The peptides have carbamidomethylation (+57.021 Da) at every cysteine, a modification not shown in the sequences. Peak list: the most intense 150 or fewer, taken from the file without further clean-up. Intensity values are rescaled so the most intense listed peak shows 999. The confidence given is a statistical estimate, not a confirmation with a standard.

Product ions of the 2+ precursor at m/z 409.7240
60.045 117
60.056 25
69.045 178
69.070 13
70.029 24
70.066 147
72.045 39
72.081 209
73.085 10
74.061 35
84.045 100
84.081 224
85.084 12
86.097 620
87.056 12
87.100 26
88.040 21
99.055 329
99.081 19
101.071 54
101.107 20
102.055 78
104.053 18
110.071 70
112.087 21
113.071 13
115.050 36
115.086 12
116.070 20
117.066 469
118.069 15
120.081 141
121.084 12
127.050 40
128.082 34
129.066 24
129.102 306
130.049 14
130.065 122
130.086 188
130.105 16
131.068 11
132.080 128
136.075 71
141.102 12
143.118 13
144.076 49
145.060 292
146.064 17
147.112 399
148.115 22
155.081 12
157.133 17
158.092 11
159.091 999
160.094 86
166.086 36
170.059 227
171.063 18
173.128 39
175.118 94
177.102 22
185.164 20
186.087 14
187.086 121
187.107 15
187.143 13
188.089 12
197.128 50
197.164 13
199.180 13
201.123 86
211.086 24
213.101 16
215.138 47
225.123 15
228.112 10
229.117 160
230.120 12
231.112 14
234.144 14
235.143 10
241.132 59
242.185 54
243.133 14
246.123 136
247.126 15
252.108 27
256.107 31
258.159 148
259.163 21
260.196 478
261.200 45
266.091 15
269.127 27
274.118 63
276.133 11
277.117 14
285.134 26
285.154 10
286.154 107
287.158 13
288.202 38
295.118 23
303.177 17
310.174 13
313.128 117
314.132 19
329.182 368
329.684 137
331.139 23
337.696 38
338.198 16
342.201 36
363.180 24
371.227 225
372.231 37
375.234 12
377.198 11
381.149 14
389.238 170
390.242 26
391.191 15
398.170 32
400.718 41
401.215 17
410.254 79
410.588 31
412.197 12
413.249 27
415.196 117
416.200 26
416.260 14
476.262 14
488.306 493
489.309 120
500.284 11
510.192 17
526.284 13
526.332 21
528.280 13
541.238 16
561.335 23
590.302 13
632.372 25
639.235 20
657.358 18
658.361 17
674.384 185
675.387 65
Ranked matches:
1. GSWVELK | very high
PTMs: none
Molecular formula: C38H59N9O11
Precursor mass error: +0.1 ppm
Backbone bonds with an ion: 5 of 6
Peak annotations: y(1)+ 147.112 | y(2)+ 260.196 | y(3)+ 389.238 | y(4)+ 488.306 | y(5)+ 674.384 | y(5)++ 337.696 | b(2)+ 145.060 | b(3)+ 331.139 | y(1)-H2O+ 129.102 | y(1)-NH3+ 130.086 | y(2)-H2O+ 242.185 | y(3)-H2O+ 371.227 | y(5)-NH3+ 657.358 | y(5)-NH3++ 329.182 | b(2)-H2O+ 127.050 | b(3)-H2O+ 313.128 | b(4)-H2O+ 412.197 | b(5)-H2O+ 541.238 | a(2)+ 117.066 | prec-H2O++ 400.718 | VE-CO internal 201.123 | EL-CO internal 215.138 | EL-H2O internal 225.123 | VE internal 229.117 | EL internal 243.133 | SW-CO internal 246.123 | SW-H2O internal 256.107 | WV-CO internal 258.159 | SW internal 274.118 | WV internal 286.154 | VEL internal 342.201 | WVE internal 415.196 | WVEL internal 528.280 | S immonium 60.045 | V immonium 72.081 | E-H2O immonium 84.045 | K-NH3 immonium 84.081 | L/I immonium 86.097 | K immonium 101.107 | E immonium 102.055 | W immonium 159.091 | V immonium isotope 73.085 | K-NH3 immonium isotope 85.084 | L/I immonium isotope 87.100 | a(2)+ isotope 118.069 | b(2)+ isotope 146.064 | y(1)+ isotope 148.115 | W immonium isotope 160.094 | VE internal isotope 230.120 | SW-CO internal isotope 247.126 | WV-CO internal isotope 259.163 | y(2)+ isotope 261.200 | WV internal isotope 287.158 | b(3)-H2O+ isotope 314.132 | y(5)-NH3++ isotope 329.684 | y(5)++ isotope 338.198 | y(3)-H2O+ isotope 372.231 | y(3)+ isotope 390.242 | prec-H2O++ isotope 401.215 | WVE internal isotope 416.200 | y(4)+ isotope 489.309 | y(5)+ isotope 675.387

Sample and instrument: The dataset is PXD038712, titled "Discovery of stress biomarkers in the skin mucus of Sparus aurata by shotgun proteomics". The biological source of the sample is Sparus aurata. Conditions of this sample: material: skin mucus; treatment: hypoxia. Proteolysis: trypsin. Source instrument: Q Exactive.